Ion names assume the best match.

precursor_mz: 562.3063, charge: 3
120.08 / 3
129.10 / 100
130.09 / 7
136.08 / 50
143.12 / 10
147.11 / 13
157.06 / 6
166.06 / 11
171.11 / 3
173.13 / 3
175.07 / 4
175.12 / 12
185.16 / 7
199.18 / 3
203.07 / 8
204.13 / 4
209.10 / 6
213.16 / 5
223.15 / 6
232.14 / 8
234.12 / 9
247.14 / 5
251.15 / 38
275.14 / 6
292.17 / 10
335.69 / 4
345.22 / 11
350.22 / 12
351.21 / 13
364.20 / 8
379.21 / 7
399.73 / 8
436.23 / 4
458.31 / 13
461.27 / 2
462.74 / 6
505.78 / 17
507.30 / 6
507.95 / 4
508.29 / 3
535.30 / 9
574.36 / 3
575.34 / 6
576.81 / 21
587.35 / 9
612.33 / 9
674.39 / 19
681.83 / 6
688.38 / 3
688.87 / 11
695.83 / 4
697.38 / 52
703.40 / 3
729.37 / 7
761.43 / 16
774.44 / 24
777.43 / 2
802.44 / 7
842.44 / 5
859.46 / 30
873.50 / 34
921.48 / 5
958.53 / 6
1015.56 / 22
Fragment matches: 175.12 is y1+; 232.14 is y2+; 345.22 is y3+; 458.31 is y4+; 587.35 is y5+; 674.39 is y6+; 802.44 is y7+; 859.46 is y8+; 958.53 is y9+; 1015.56 is y10+; 576.81 is y11++; 612.33 is y12++; 697.38 is y14++; 761.43 is y15++; 292.17 is b2+; 335.69 is b6++; 364.20 is b7++; 842.44 is y8-NH3+; 688.38 is y14-H2O++; 688.87 is y14-NH3++; 275.14 is b2-NH3+; 143.12 is int(GI-CO); 171.11 is int(GI); 209.10 is int(AH); 379.21 is int(GIAH); 136.08 is immonium Y
Match: YKGIAHGVGQSEILGR 90%
Modified residues: none
Calculated monoisotopic mass: 1683.9057 Da
Mass error: -5.1 ppm
Share of listed intensity explained: 46%
Backbone bonds with an ion: 14 of 15
Observed mass: 1683.897 Da
Stretches of unproven order: G3-I4

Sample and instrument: The proteins had been digested by trypsin. For these measurements the instrument was Q Exactive HF.